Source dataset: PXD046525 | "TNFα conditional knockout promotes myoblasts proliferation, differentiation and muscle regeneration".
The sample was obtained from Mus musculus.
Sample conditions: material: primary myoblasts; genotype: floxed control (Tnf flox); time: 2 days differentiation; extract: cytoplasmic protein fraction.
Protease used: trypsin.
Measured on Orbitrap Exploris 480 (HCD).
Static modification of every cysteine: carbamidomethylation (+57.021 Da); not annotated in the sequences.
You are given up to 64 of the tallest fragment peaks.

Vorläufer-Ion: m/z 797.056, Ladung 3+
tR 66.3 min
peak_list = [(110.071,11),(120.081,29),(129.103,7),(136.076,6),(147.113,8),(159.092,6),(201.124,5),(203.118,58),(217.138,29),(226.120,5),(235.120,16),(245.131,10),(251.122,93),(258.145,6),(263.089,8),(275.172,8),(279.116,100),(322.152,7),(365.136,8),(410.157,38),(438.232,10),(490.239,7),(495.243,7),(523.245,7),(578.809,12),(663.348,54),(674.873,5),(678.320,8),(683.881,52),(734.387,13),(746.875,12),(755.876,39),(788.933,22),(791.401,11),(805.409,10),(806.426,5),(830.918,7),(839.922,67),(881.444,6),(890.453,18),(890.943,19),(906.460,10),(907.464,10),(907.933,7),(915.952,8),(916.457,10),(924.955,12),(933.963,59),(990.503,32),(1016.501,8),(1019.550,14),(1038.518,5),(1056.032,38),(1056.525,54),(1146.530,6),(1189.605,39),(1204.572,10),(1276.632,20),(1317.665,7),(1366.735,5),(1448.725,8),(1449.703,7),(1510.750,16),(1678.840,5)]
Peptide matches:
#1 FMMISTPAPHSPWTAAPQYQK, firm
Theoretical neutral mass: 2388.1395 Da
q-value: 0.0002
Protein: N-acetylglucosamine-6-sulfatase (Gns, Q8BFR4)
Species: Mus musculus
Annotated peaks:
y1: 147.113
y2: 275.172
y3: 438.232
y5: 663.348
y6: 734.387
y8: 906.460
y10: 1189.605
y11: 1276.632
y13: 1510.750
y13^2: 755.876
y14^2: 791.401
y15: 1678.840
y15^2: 839.922
y16^2: 890.453
y17^2: 933.963
y18^2: 990.503
y19^2: 1056.032
b2: 279.116
b3: 410.157
b4: 523.245
y1-18: 129.103
y2-17: 258.145
y13-18^2: 746.875
y15-18^2: 830.918
y16-18^2: 881.444
y17-18^2: 924.955
a2: 251.122
a4: 495.243
int. IS: 201.124
int. MI-28: 217.138
int. PQ: 226.120
int. PH: 235.120
int. MI: 245.131
int. MM: 263.089
int. PHS: 322.152
int. PAPHS: 490.239
Imm-H: 110.071
Imm-F: 120.081
Imm-Y: 136.076
Imm-W: 159.092
y8 M+1: 907.464
y19^2 M+1: 1056.525